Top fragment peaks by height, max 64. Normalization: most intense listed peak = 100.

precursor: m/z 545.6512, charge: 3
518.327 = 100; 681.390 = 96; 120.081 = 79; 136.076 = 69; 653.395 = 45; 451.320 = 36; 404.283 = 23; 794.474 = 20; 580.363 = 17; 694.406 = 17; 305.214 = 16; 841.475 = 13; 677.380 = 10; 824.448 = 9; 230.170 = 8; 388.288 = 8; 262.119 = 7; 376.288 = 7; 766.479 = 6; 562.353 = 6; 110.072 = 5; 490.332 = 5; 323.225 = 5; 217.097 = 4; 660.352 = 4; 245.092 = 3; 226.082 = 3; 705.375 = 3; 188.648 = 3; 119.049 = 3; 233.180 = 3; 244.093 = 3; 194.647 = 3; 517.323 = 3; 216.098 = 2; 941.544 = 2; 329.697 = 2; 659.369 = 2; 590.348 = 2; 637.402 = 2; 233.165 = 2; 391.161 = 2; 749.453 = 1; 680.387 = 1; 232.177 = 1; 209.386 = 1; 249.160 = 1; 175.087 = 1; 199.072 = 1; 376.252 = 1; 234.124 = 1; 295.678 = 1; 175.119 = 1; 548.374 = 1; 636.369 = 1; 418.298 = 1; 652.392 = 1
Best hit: [TMTpro]-VNYIFNEK[TMTpro], firm, 99%
Error: -0.4 ppm
Backbone bonds with an ion: 7 of 7
From protein: Myomesin-1 (MYOM1, P52179)
Order not fixed by the main ion series: none
Assigned peaks:
518.327 = 100 [b2]; 681.390 = 96 [b3]; 120.081 = 79 [immonium F]; 136.076 = 69 [immonium Y]; 653.395 = 45 [a3]; 451.320 = 36 [y1]; 404.283 = 23 [b1]; 794.474 = 20 [b4]; 580.363 = 17 [y2]; 694.406 = 17 [y3]; 305.214 = 16 [cleaved tag]; 841.475 = 13 [y4]; 677.380 = 10 [y3-NH3]; 824.448 = 9 [y4-NH3]; 230.170 = 8 [?]; 388.288 = 8 [?]; 262.119 = 7 [internal FN]; 376.288 = 7 [a1]; 766.479 = 6 [a4]; 562.353 = 6 [y2-H2O]; 110.072 = 5 [?]; 490.332 = 5 [a2]; 323.225 = 5 [?]; 217.097 = 4 [?]; 660.352 = 4 [?]; 245.092 = 3 [?]; 226.082 = 3 [internal NE-H2O]; 705.375 = 3 [?]; 188.648 = 3 [?]; 119.049 = 3 [?]; 233.180 = 3 [?]; 244.093 = 3 [internal NE]; 194.647 = 3 [?]; 517.323 = 3 [?]; 216.098 = 2 [internal NE-CO]; 941.544 = 2 [b5]; 329.697 = 2 [?]; 659.369 = 2 [?]; 590.348 = 2 [?]; 637.402 = 2 [?]; 233.165 = 2 [?]; 391.161 = 2 [internal FNE]; 749.453 = 1 [?]; 680.387 = 1 [?]; 232.177 = 1 [?]; 209.386 = 1 [?]; 249.160 = 1 [?]; 175.087 = 1 [?]; 199.072 = 1 [?]; 376.252 = 1 [?]; 234.124 = 1 [internal FN-CO]; 295.678 = 1 [?]; 175.119 = 1 [?]; 548.374 = 1 [?]; 636.369 = 1 [?]; 418.298 = 1 [?]; 652.392 = 1 [?]

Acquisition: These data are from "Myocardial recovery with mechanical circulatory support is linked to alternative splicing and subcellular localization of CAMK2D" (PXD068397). The sample was prepared from Homo sapiens. Digestion: trypsin. Acquisition instrument: Q Exactive HF-X. The software merged each recognised isotope cluster into one peak at charge 1.